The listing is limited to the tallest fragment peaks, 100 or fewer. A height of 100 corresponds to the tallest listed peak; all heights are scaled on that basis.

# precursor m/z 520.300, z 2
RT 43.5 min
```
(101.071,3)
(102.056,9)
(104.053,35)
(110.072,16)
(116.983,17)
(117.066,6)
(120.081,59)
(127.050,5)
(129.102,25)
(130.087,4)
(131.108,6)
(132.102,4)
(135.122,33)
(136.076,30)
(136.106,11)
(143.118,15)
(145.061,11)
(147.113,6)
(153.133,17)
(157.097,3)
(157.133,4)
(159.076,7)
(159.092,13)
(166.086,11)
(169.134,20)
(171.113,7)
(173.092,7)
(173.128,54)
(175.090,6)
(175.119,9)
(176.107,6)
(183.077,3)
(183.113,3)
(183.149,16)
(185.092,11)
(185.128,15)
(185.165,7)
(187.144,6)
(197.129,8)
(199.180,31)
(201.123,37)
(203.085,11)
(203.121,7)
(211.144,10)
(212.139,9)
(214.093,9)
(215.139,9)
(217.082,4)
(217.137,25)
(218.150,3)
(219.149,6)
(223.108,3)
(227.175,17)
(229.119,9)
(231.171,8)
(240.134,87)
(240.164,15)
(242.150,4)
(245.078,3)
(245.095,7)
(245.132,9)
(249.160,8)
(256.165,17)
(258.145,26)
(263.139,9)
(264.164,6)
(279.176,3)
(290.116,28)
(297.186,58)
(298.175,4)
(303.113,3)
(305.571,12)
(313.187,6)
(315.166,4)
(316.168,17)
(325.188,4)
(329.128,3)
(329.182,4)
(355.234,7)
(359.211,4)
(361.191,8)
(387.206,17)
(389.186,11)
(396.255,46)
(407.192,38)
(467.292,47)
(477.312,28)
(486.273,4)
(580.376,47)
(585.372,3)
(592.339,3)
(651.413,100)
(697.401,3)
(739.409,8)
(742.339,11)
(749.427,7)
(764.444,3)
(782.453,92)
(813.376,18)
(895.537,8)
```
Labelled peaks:
m/z 153.133: y1
m/z 240.164: y2
m/z 297.186: y3
m/z 396.255: y4
m/z 467.292: y5
m/z 580.376: y6
m/z 651.413: y7
m/z 782.453: y8
m/z 895.537: y9
m/z 145.061: b2
m/z 258.145: b3
m/z 389.186: b4
m/z 135.122: y1-H2O
m/z 136.106: y1-NH3
m/z 279.176: y3-H2O
m/z 764.444: y8-H2O
m/z 127.050: b2-H2O
m/z 240.134: b3-H2O
m/z 117.066: a2
m/z 361.191: a4
m/z 129.102: VG-CO internal
m/z 143.118: AV-CO internal
m/z 157.097: VG internal
m/z 157.133: AL-CO internal
m/z 171.113: AV internal
m/z 173.128: SI-CO internal
m/z 175.090: MA-CO internal
m/z 183.113: SI-H2O internal
m/z 185.128: AL internal
m/z 201.123: SI internal
m/z 203.085: MA internal
m/z 217.137: IM-CO internal
m/z 245.132: IM internal
m/z 256.165: ALA internal
m/z 315.166: AVGS internal
m/z 316.168: IMA internal
m/z 355.234: ALAV internal
m/z 387.206: MALA internal
m/z 104.053: imm. M
Peptide: GSIMALAVGSK(+6)
P(correct): 99%
Theoretical neutral mass: 1038.5839 Da
Bonds covered: 9 of 10
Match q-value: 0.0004
Source protein: Collagen alpha-3(VI) chain (Col6a3, E9PWQ3)
Residues: 574-584
Organism: Mus musculus
Neutral mass: 1038.585 Da
Residues whose order the peaks leave open: G1-S2

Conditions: This sample is of Mus musculus origin. Male mice were fed a heavy-lysine SILAC diet for 3-week pulses at different ages (weaning to 7 weeks, with or without a 3-week light chase; 12–15 weeks; 42–45 weeks). The study measured new protein incorporation into cartilage, bone, skin and plasma to follow proteome turnover during skeletal growth and ageing. Protease used: trypsin. Peptides were fragmented with HCD.